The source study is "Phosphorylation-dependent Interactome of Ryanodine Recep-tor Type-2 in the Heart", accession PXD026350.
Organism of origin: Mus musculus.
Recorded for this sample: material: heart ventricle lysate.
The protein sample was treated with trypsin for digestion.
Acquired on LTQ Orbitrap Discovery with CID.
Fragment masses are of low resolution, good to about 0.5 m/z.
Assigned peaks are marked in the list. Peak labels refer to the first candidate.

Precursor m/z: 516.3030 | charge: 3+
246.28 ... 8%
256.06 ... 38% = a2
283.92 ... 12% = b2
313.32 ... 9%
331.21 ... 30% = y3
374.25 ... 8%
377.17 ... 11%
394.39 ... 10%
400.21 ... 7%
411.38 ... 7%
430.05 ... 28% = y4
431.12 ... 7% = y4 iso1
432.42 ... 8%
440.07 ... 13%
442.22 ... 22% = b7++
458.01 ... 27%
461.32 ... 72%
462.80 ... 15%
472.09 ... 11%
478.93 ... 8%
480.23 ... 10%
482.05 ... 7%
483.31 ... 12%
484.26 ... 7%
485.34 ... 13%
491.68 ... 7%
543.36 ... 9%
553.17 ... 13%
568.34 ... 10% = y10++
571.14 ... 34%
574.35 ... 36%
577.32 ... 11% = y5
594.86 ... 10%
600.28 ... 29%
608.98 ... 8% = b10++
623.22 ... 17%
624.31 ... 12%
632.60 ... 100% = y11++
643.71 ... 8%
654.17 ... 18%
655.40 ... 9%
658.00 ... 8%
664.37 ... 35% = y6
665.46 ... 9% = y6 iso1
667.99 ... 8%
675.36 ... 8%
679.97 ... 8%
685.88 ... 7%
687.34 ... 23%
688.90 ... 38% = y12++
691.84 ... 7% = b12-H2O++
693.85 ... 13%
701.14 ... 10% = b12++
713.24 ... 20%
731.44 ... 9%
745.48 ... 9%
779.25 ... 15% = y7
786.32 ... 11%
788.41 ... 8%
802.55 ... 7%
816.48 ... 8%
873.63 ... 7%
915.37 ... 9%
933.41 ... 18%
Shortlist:
- (+57.02)-IIKKDIDSFVPSK, 80%
Measured neutral mass: 1545.887 Da